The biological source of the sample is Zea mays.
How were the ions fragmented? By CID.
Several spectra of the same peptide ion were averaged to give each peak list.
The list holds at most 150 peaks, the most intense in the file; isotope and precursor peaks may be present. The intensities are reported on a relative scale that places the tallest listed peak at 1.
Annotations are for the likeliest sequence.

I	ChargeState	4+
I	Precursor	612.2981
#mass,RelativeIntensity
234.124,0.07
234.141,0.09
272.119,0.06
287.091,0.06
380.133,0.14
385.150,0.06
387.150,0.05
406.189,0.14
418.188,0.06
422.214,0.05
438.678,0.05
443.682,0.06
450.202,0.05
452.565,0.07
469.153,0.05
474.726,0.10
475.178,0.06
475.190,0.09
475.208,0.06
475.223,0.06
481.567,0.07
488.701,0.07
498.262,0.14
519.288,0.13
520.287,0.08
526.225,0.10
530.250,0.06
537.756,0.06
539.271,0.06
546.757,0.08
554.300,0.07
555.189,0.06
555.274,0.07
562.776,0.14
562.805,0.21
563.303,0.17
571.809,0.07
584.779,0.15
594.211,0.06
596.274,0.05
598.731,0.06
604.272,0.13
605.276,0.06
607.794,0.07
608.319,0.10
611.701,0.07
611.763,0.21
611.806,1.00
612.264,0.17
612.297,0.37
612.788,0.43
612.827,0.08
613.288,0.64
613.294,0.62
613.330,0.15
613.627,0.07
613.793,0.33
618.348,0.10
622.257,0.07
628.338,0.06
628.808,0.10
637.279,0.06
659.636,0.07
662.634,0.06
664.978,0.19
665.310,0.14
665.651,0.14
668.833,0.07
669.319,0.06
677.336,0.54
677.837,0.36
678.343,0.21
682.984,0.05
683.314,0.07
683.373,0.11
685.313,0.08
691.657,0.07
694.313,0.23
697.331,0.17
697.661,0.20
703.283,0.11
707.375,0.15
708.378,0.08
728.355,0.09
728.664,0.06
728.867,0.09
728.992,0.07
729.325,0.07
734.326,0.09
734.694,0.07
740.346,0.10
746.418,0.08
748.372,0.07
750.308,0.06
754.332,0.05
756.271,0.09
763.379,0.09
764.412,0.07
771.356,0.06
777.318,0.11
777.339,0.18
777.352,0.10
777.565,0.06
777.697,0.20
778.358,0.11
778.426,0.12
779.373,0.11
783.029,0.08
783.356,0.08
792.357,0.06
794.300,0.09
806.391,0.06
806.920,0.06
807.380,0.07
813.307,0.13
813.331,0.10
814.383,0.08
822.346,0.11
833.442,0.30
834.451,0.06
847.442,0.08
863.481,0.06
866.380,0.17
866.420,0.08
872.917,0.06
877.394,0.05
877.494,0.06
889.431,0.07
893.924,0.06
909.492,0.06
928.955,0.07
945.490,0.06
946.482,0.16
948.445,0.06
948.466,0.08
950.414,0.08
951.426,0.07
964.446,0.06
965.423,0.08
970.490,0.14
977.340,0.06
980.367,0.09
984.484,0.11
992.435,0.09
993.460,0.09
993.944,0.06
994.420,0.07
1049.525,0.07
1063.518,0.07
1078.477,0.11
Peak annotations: 406.19 [y4+], 519.29 [y5+], 618.35 [y6+], 746.42 [y7+], 833.44 [y8+], 970.49 [y9+], 628.81 [y12++], 677.34 [y13++], 763.38 [y15++], 664.98 [y19+++], 697.33 [y20+++], 740.35 [y21+++], 783.03 [y22+++], 992.44 [b9+], 807.38 [b15++], 964.45 [b18++], 584.78 [y11-NH3++], 668.83 [y13-NH3++], 607.79 [parent-H2O++++], 612.30 [parent++++], 520.29 [y5+ isotope], 665.31 [y19+++ isotope], 665.65 [y19+++ 2nd isotope], 677.84 [y13++ isotope], 678.34 [y13++ 2nd isotope], 697.66 [y20+++ isotope], 783.36 [y22+++ isotope], 834.45 [y8+ isotope]
Leading candidate: VQEPHNDTATPAQSHSQVLSSGR
ID confidence: near certain
Lower-ranked matches: none in contention
Calculated mass: 2445.1633 Da
Explained intensity: 25%
Bond coverage: 14 of 22
Order taken from the database: H5-T8, A12-S14, S20-R23